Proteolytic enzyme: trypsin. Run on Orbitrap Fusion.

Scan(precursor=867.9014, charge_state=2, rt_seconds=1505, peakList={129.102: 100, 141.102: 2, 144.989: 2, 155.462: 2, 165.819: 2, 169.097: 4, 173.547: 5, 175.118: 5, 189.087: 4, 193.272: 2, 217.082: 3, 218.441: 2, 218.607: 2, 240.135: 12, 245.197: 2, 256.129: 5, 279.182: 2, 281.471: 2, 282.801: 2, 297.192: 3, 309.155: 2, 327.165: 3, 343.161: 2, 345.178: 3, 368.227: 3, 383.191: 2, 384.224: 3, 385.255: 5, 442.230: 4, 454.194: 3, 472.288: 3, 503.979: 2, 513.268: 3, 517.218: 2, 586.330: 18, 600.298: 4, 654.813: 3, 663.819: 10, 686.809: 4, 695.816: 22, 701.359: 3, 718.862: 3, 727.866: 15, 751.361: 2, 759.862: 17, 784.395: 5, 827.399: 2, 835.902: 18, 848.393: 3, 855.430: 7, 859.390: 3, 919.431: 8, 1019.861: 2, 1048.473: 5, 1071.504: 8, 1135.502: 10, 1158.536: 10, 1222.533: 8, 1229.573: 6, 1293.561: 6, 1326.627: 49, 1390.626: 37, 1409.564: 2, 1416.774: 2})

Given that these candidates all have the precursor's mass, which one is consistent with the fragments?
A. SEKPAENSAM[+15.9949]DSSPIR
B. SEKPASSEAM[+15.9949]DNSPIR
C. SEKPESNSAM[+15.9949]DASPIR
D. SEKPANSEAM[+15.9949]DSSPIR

Option B: SEKPASSEAM[+15.9949]DNSPIR. Matched b and y fragment ions: 12 for A, 19 for B, 11 for C and 12 for D.

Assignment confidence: 99%
Labelled peaks:
| m/z | ion |
|---|---|
| 175.118 | y1 |
| 189.087 | a2 |
| 217.082 | b2 |
| 256.129 | PAS internal |
| 297.192 | KPA internal |
| 327.165 | b3-H2O |
| 343.161 | PASS internal |
| 345.178 | b3 |
| 368.227 | y3-NH3 |
| 384.224 | KPAS internal |
| 385.255 | y3 |
| 442.230 | b4 |
| 472.288 | y4 |
| 513.268 | b5 |
| 586.330 | y5 |
| 600.298 | b6 |
| 663.819 | y13-CH4SO^2 |
| 686.809 | y13-H2O^2 |
| 695.816 | y13^2 |
| 701.359 | y6 |
| 727.866 | y14-CH4SO^2 |
| 759.862 | y14^2 |
| 784.395 | y7-CH4SO |
| 835.902 | prec-CH4SO^2 |
| 848.393 | y7 |
| 855.430 | y8-CH4SO |
| 859.390 | prec-NH3^2 |
| 919.431 | y8 |
| 1048.473 | y9 |
| 1071.504 | y10-CH4SO |
| 1135.502 | y10 |
| 1158.536 | y11-CH4SO |
| 1222.533 | y11 |
| 1229.573 | y12-CH4SO |
| 1293.561 | y12 |
| 1326.627 | y13-CH4SO |
| 1390.626 | y13 |